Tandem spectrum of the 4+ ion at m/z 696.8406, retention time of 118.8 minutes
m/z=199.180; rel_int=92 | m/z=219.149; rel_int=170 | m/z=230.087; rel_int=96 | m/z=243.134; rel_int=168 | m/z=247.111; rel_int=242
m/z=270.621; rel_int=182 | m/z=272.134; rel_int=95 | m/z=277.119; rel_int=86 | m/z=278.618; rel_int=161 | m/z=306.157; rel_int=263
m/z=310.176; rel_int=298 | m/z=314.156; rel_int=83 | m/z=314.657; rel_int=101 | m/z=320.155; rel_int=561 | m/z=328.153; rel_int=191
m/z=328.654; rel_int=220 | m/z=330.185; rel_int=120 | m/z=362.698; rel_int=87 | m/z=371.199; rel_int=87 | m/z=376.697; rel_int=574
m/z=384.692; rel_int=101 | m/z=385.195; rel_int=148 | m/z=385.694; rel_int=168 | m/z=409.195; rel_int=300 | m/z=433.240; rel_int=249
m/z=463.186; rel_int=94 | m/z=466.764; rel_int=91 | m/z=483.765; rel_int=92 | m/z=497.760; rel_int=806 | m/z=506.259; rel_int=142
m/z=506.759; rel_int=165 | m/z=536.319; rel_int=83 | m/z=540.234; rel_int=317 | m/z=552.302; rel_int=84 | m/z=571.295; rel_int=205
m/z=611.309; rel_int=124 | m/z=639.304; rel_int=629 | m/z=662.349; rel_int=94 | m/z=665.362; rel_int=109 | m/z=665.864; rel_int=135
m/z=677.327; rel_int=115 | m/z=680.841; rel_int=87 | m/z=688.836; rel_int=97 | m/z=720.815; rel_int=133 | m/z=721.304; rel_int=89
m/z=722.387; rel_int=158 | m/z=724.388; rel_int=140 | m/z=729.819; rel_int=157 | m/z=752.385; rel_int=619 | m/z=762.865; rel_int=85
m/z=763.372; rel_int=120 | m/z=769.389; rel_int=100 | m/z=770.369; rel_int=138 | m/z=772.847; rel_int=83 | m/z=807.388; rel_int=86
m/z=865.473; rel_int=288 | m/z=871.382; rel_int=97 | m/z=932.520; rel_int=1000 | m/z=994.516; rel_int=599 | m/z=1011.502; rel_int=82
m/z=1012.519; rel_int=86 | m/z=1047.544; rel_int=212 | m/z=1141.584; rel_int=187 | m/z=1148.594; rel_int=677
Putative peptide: RDHMVLLEFVTAAGITHGM(+15.99)DELYK + a sodium ion in place of a proton (+21.982 Da) (site open) 0.40
Measured neutral mass: 2783.333 Da
Fragment assignments: 310.176 -> y2+, 552.302 -> y4+, 772.847 -> y14++, 272.134 -> b2+, 409.195 -> b3+, 540.234 -> b4+, 270.621 -> b4++, 639.304 -> b5+, 320.155 -> b5++, 752.385 -> b6+, 376.697 -> b6++, 865.473 -> b7+, 433.240 -> b7++, 994.516 -> b8+, 497.760 -> b8++, 1141.584 -> b9+, 571.295 -> b9++, 662.349 -> b11-H2O++, 611.309 -> a5+, 724.388 -> a6+, 680.841 -> prec-CH4SO++++, 243.134 -> internal LE, 277.119 -> internal EF

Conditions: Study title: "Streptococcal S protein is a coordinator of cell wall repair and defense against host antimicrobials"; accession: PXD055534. The biological source of the sample is Streptococcus pneumoniae D39. Recorded for this sample: strain: D39; material: cell lysate; medium: C+Y medium; time: exponential phase (OD600 0.2); extract: GFP-Trap pull-down. The protease here was trypsin. The spectra were recorded on Orbitrap Exploris 480.